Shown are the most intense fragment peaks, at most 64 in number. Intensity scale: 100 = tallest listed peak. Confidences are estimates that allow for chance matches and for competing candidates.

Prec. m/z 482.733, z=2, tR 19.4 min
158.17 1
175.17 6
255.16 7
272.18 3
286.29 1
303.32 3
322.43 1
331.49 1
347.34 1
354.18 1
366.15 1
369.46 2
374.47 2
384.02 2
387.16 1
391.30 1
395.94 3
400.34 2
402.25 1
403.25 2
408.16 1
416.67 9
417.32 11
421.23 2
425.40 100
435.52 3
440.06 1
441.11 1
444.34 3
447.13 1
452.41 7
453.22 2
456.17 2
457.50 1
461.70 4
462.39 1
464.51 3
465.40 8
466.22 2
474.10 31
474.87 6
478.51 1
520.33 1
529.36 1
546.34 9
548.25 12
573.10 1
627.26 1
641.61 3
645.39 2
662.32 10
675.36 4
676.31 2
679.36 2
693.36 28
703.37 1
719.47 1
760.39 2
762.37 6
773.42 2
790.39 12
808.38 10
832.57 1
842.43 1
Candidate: DRFENQR
Reliability: very high, 99%
Mods: none | Elemental formula: C39H61N15O14 | Calculated mass: 963.4522 Da | Explained intensity: 69%
Ion assignments:
175.17,y1
255.16,b2-NH3
272.18,b2
303.32,y2
417.32,y3
425.40,y6++
474.10,precursor-H2O++
546.34,y4
548.25,b4
645.39,b5-NH3
662.32,b5
675.36,y5-H2O
693.36,y5
762.37,a6
773.42,b6-NH3
790.39,b6

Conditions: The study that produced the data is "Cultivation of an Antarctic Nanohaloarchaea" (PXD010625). The study cultivates the Antarctic nanohaloarchaeon Candidatus Nanohaloarchaeum antarcticus and shows it depends on the haloarchaeal host Halorubrum lacusprofundi. Proteomics of an enrichment co-culture rich in the nanohaloarchaeon assessed its metabolic pathways and the very large SPEARE protein. Protein from one culture was separated by gel electrophoresis into molecular-weight slices, and each slice was analysed. The sample: run type: fraction series; organism: Candidatus Nanohaloarchaeum antarcticus with Halorubrum lacusprofundi (enrichment co-culture); material: cells (whole cell protein extract); extract: SDS-PAGE gel slice, in-gel trypsin digest; fraction: gel slice 95-175 kDa. Proteolytic enzyme: trypsin. The spectra were recorded on Orbitrap Fusion Lumos. MS2 resolution: low (0.5 m/z tolerance).